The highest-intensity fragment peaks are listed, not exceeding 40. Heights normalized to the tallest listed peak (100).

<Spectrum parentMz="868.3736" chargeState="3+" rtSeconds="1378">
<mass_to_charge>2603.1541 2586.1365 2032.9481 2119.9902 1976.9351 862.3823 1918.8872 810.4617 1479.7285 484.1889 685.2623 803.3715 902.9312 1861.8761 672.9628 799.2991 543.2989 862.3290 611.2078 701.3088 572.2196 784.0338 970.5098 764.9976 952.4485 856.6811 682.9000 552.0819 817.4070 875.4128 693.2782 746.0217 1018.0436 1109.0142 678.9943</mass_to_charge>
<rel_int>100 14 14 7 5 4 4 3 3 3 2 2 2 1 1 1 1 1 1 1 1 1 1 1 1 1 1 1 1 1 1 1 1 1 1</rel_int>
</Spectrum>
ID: [Gln->pyro-Glu]-QSGGGNSGGGGGGGRPC[Carbamidomethyl]YSC[Carbamidomethyl]GEVGHLAK
Confidence in the match: 60%
Observed mass: 2602.099 Da
Peak annotations:
484.19,b6
611.21,b8-NH3
685.26,b9
799.30,b11
810.46,y8
817.41,y14++
862.38,precursor-H2O+++
902.93,y17++
1109.01,y23-NH3++
1861.88,y18
1918.89,y19
2032.95,y21
2119.99,y22
2603.15,precursor

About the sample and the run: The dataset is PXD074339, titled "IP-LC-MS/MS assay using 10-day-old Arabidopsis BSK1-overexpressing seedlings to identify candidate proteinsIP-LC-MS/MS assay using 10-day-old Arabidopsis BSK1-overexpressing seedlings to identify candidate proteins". The sample was obtained from Arabidopsis thaliana. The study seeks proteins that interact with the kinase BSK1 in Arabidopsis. Experimental condition: material: seedlings; time: 10 days; extract: anti-GFP immunoprecipitation. Cleavage enzyme: trypsin. MS instrument: timsTOF Pro | fragmentation: CID.